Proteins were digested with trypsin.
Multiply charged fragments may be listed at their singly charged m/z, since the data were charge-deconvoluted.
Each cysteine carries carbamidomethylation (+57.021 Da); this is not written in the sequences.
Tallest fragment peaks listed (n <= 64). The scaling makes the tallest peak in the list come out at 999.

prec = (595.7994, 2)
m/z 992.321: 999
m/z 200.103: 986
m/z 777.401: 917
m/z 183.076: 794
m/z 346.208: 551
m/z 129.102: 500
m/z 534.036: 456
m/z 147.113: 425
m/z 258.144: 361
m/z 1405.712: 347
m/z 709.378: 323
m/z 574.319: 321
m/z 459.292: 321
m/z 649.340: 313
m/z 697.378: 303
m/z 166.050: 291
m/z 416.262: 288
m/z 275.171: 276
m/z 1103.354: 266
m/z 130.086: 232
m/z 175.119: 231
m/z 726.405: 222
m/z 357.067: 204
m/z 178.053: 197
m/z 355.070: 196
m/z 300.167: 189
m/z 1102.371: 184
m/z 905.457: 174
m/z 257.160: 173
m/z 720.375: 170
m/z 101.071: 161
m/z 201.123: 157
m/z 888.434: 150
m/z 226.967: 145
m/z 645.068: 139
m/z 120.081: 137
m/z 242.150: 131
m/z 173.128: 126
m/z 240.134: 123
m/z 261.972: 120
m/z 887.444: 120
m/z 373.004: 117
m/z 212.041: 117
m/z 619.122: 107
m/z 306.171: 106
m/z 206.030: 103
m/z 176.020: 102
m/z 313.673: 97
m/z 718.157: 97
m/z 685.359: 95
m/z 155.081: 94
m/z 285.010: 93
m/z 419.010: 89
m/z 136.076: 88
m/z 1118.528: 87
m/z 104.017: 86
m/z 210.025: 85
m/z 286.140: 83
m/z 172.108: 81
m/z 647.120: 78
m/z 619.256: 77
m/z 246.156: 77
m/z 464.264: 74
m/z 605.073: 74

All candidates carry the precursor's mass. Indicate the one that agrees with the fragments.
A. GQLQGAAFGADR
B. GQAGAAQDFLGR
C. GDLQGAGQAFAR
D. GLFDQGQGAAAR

Best fit: C
b and y ions matched to peaks: 1 for A, 1 for B, 8 for C and 2 for D.

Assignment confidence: firm, 99%
Identified fragments: 101.071 (imm Q), 120.081 (imm F), 175.119 (y1), 246.156 (y2), 258.144 (a3), 286.140 (b3), 464.264 (y4), 649.340 (y6), 720.375 (y7), 777.401 (y8), 888.434 (y9-17), 905.457 (y9)